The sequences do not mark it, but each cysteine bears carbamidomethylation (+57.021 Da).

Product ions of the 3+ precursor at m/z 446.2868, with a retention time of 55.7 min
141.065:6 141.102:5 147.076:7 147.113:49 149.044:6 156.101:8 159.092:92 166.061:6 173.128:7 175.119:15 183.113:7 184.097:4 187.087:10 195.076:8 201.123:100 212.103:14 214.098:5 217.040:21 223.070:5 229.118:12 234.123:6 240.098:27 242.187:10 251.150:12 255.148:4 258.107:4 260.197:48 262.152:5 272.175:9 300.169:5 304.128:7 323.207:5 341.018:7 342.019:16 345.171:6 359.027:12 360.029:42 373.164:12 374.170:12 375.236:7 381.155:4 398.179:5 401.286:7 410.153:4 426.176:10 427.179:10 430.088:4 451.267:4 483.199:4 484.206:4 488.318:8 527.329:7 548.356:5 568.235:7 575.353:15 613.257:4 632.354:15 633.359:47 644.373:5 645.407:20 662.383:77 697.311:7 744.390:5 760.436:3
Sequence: LHTVLKPFLLR, probability 90%
Chemical formula: C65H109N17O13; Mass error: -0.4 ppm; Bonds covered: 6 of 10; Organism: Bos taurus; Residues whose order the peaks leave open: L1-H2, T3-V4, L5-K6
Fragment matches: y5 (645.407); y1 (175.119); b2 (251.150); y3 (401.286); y5^2+ (323.207); y4 (548.356); b4 (451.267)

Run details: Organism(s): Bos taurus. Conditions of this sample: material: anterior pituitary; treatment: high plane of nutrition; time: 21 weeks of age. Proteins were digested with trypsin. Instrument and fragmentation method: Q Exactive HF, HCD.